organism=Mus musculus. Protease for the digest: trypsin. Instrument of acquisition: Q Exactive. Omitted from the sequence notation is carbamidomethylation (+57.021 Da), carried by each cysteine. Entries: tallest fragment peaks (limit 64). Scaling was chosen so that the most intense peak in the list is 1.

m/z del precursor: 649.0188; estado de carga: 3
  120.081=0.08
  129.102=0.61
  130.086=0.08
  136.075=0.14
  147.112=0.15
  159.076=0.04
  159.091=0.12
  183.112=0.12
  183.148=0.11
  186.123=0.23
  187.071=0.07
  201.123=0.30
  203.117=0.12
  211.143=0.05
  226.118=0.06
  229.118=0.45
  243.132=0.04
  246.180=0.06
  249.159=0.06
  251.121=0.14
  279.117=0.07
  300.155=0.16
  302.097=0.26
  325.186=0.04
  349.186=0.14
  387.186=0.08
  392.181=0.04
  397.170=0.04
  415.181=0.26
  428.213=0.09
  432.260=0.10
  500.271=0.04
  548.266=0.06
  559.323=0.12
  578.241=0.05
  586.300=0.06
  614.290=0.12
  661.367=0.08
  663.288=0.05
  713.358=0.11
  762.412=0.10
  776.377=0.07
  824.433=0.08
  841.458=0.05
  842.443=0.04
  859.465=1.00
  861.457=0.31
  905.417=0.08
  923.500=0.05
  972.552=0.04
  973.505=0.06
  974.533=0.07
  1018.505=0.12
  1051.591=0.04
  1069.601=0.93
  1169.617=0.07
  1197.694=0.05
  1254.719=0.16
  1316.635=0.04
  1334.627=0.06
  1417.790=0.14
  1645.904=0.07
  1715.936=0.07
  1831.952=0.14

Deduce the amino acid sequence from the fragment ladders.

The precursor at m/z 649.0188 with charge 3+ has a neutral mass of 1944.035 Da.

In the y series, reading runs from the C-terminus and begins at water plus a proton (19.018):
y1 147.112: +128.094 = K
y2 246.180: +99.068 = V
y3 432.260: +186.080 = W
y5 661.367: +229.107 = possibly Q + T (order not shown)
y6 762.412: +101.045 = T
y7 859.465: +97.053 = P
y8 972.552: +113.087 = L/I
y9 1069.601: +97.049 = P
y10 1197.694: +128.093 = K
y11 1254.719: +57.025 = G
y12 1417.790: +163.071 = Y
y14 1645.904: +228.114 = possibly D + L/I, or E + V (order not shown)
y16 1831.952: +186.048 = possibly A + D, or E + G (order not shown)
Whole peptide (MH+) minus the last y ion: 113.09 = L/I

b ladder as read from the N-terminus, with a proton (1.007) as the base:
b2 229.118: +228.111 = possibly D + L/I, or E + V, or M + P (order not shown)
b3 300.155: +71.037 = A
b4 415.181: +115.026 = D
b 973.505: +558.324 = a gap that this step does not resolve

Between the cleavages of b 229.118 and y 1831.952, by the precursor mass: 115.02 = D
Between the cleavages of b 415.181 and y 1417.790, by the precursor mass: 113.08 = L/I

That gives LDADLYGKPLPT[229.107 Da]WVK; these steps do not settle the rest. L is written for L/I.

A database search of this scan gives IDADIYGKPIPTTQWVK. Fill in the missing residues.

Gap 229.107 -> TQ (229.106)
Calculated mass 1944.036 Da; observed 1944.035 Da.

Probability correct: 0.99
Marked peaks: {"y1": 147.112, "y2": 246.180, "y3": 432.260, "y5": 661.367, "y6": 762.412, "y7": 859.465, "y8": 972.552, "y9": 1069.601, "y10": 1197.694, "y11": 1254.719, "y12": 1417.790, "y14": 1645.904, "y16": 1831.952, "b2": 229.118, "b3": 300.155, "b4": 415.181, "b9": 973.505, "y1-H2O": 129.102, "y1-NH3": 130.086, "y7-H2O": 841.458, "y7-NH3": 842.443, "y9-H2O": 1051.591, "b4-H2O": 397.170, "a2": 201.123, "a4": 387.186, "DA-CO internal": 159.076, "PI-CO internal": 183.148, "GK internal": 186.123, "DA internal": 187.071, "PI internal": 211.143, "DAD internal": 302.097, "YGK internal": 349.186, "DIY internal": 392.181, "PTTQ internal": 428.213, "PTTQW internal": 614.290, "PTTQWV internal": 713.358, "immonium Y": 136.075, "immonium W": 159.091}